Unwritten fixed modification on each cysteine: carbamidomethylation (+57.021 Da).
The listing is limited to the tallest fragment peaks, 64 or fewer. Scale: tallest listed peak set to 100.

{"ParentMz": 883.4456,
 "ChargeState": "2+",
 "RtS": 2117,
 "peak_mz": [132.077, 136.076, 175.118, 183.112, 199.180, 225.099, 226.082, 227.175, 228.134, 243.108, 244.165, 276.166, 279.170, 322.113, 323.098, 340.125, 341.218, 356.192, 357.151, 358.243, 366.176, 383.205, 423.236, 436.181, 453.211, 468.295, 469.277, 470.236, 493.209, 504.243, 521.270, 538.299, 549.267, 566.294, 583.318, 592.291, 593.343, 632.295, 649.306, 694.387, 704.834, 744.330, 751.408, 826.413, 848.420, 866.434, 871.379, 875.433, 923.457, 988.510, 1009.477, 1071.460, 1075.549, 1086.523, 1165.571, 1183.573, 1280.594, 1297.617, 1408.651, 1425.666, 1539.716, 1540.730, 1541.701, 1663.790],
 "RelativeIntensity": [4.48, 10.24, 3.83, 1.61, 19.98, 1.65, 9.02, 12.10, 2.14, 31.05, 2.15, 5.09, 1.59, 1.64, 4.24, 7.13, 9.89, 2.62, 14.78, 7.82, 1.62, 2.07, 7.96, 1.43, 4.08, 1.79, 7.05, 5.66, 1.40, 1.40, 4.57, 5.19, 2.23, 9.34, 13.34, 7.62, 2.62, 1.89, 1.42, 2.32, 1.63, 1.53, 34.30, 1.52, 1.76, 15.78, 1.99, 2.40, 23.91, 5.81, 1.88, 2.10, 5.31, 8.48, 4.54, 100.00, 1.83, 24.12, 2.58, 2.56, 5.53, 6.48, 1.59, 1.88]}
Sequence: IINQNPYGN[Deamidated]GTGLFTR - 0.99
Modifications: deamidation on N9 | Calculated monoisotopic mass: 1764.8795 Da | Precursor error: -1.6 ppm | Intensity explained: 81% | Bonds covered: 13 of 15 | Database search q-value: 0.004 | Organism: Nezara viridula | Neutral mass: 1764.877 Da | Order not fixed by the main ion series: G12-L13
Identified fragments:
136.076,Y immonium
175.118,y1
199.180,a2
227.175,b2
228.134,internal IN
243.108,internal NQ
276.166,y2
341.218,b3
356.192,internal INQ
357.151,internal NQN
423.236,y3
469.277,b4
470.236,internal INQN
566.294,b5-NH3
583.318,b5
592.291,y11 2+
593.343,y5
649.306,y12 2+
694.387,y6
704.834,y13-NH3 2+
751.408,y7
826.413,b7-NH3
848.420,y8-H2O
866.434,y8
923.457,y9
1086.523,y10
1165.571,y11-H2O
1183.573,y11
1280.594,y12-NH3
1297.617,y12
1408.651,y13-NH3
1425.666,y13
1539.716,y14
1540.730,y14 13C

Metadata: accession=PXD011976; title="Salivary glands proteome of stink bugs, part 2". Sampled organism(s): Nezara viridula. Conditions of this sample: material: salivary glands; sex and stage: mature female; extract: soluble protein extract, trypsin digest. The peptides result from digestion with trypsin. Mass spectrometer used: Q Exactive Plus.